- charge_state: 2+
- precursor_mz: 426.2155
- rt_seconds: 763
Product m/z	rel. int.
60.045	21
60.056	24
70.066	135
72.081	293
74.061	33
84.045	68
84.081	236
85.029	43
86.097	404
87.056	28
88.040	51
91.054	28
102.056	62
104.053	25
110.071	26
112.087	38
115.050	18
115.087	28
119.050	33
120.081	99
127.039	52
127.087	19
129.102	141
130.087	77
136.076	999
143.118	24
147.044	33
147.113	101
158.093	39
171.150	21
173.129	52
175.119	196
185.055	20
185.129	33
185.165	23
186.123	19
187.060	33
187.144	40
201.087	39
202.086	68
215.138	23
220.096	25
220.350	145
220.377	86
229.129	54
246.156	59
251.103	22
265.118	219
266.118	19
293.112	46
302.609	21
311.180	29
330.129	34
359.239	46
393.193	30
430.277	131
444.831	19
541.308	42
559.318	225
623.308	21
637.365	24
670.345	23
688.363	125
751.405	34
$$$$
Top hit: YEEAIAR - secure
Mods: none; Intensity explained: 55%; Cleavages seen: 6 of 6; Protein match: Eukaryotic translation initiation factor 3 subunit A (RPG1, P38249); Species: Saccharomyces cerevisiae
Ions assigned:
imm. E-H2O: 84.045
imm. L/I: 86.097
imm. E: 102.056
imm. R-NH3: 112.087
imm. Y: 136.076
y_1-NH3: 158.093
y_1: 175.119
int. AI: 185.129
int. EA: 201.087
y_2-NH3: 229.129
y_2: 246.156
a_2: 265.118
b_2: 293.112
int. EEA: 330.129
y_3: 359.239
y_4: 430.277
y_5-H2O: 541.308
y_5: 559.318
y_6-H2O: 670.345
y_6: 688.363

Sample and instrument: The specimen is from Saccharomyces cerevisiae. Conditions of this sample: strain: BY4741; material: anti-HA immunoprecipitate of cell lysate; genotype: rub1 deletion expressing HA-tagged P. falciparum NEDD8; treatment: anti-HA immunoprecipitation; medium: YPD; extract: in-gel tryptic digest. Digestion of the proteins employed trypsin. MS/MS on Q Exactive HF, fragmentation by HCD.